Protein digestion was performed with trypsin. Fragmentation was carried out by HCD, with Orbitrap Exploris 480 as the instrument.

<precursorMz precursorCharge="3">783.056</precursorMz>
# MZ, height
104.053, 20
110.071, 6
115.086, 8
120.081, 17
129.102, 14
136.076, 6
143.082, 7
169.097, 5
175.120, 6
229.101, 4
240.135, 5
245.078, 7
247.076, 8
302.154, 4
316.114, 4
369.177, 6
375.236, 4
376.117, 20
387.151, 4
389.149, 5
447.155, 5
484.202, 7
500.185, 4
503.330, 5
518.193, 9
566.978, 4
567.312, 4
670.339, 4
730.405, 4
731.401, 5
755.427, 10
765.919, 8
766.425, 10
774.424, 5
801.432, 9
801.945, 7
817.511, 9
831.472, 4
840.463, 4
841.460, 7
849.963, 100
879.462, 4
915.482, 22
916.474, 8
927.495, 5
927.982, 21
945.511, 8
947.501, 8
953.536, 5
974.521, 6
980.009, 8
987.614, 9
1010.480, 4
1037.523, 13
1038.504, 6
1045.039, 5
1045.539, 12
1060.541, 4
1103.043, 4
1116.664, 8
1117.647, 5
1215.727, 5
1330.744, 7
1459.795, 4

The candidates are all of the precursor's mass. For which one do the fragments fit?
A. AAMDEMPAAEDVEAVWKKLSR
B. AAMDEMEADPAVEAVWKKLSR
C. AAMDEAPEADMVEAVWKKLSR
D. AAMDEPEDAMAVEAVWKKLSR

Candidate A: AAMDEMPAAEDVEAVWKKLSR. Matched b and y ion counts: 20 for A, 15 for B, 15 for C and 14 for D.

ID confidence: high
Annotation: 104.053 [immonium M] | 115.086 [a2] | 143.082 [b2] | 169.097 [internal PA] | 175.120 [y1] | 229.101 [internal MP] | 240.135 [internal PAA] | 245.078 [internal DE] | 247.076 [internal MD] | 316.114 [internal AED] | 369.177 [internal PAAE] | 375.236 [y3] | 376.117 [internal MDE] | 387.151 [internal AAED] | 389.149 [b4] | 447.155 [internal AMDE] | 484.202 [internal PAAED] | 500.185 [b5-H2O] | 503.330 [y4] | 518.193 [b5] | 730.405 [y12++] | 765.919 [y13++] | 766.425 [y13++ 13C] | 801.432 [y14++] | 817.511 [y6] | 841.460 [y15-NH3++] | 849.963 [y15++] | 915.482 [y16++] | 980.009 [y17++] | 987.614 [y8] | 1037.523 [y18++] | 1103.043 [y19++] | 1116.664 [y9] | 1215.727 [y10] | 1330.744 [y11] | 1459.795 [y12]